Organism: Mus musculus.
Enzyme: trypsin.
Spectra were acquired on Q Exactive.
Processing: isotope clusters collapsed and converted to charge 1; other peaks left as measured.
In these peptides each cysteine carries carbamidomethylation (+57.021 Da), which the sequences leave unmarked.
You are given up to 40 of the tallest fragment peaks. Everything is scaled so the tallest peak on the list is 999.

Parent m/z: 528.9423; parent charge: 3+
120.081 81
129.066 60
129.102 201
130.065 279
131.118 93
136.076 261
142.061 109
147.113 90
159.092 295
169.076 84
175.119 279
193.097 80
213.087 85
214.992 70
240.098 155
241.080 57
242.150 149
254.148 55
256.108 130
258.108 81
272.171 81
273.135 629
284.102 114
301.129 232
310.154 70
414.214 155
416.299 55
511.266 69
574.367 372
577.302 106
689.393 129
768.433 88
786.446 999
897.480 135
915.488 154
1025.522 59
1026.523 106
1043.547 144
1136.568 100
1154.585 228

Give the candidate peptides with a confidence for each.
NWLQQEPDGTIKR (confidence 99%)

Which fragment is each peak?
159.092: immonium W | 175.119: y1 | 213.087: int PD | 240.098: int QE-H2O | 242.150: int LQ | 258.108: int QE | 273.135: a2 | 284.102: b2-NH3 | 301.129: b2 | 414.214: b3 | 416.299: y3 | 574.367: y5 | 577.302: y10-H2O++ | 689.393: y6 | 768.433: y7-H2O | 786.446: y7 | 897.480: y8-H2O | 915.488: y8 | 1026.523: y9-NH3 | 1043.547: y9 | 1154.585: y10-NH3

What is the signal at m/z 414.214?
m/z 414.214 is b3: the first 3 residues (NWL), charge 1+.

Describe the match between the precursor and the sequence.
A theoretical m/z of 528.9425 puts the error at -0.3 ppm.

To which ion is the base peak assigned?
The peak at m/z 786.446 is the ion y7, which here means the last 7 residues (PDGTIKR), charge 1+.